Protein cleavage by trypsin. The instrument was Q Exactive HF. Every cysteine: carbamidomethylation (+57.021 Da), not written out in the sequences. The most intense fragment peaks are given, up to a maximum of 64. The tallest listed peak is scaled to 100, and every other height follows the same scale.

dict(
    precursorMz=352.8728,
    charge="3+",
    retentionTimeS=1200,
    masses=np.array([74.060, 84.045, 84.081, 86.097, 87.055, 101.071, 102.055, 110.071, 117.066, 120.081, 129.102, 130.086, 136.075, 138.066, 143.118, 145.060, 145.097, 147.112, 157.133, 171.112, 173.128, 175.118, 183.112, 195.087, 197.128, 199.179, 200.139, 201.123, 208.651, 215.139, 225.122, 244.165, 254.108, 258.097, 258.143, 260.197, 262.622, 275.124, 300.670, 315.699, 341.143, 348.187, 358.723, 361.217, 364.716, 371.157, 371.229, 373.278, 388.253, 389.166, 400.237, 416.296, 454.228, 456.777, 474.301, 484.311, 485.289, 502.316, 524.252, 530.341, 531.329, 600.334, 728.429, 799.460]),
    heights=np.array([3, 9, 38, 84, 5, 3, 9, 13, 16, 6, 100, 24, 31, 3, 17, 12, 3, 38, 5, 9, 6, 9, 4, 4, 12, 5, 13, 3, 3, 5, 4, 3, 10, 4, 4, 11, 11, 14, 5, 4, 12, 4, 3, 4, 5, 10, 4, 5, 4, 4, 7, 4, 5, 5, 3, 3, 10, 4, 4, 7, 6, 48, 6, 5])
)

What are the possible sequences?
SGLAKPDQLK
Estimated confidence: firm

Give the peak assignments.
y1: 147.112
y1++: 74.060
y2: 260.197
y3: 388.253
y5: 600.334
y5++: 300.670
y6: 728.429
y6++: 364.716
y7: 799.460
y7++: 400.237
y8++: 456.777
y9++: 485.289
b2: 145.060
b3: 258.143
y1-H2O: 129.102
y1-NH3: 130.086
y3-NH3: 371.229
a2: 117.066
PDQ internal: 341.143
PDQL internal: 454.228
imm. Q-NH3: 84.045
imm. K-NH3: 84.081
imm. L/I: 86.097
imm. Q: 101.071

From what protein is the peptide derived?
Eukaryotic translation initiation factor eIF1 (103316865, A0A7M7QAC7), residues 97 to 106.

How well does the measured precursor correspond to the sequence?
The m/z calculates to 352.8731, so the error is -0.9 ppm.

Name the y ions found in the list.
y1, y2, y3, y5, y6, y7, y8 and y9.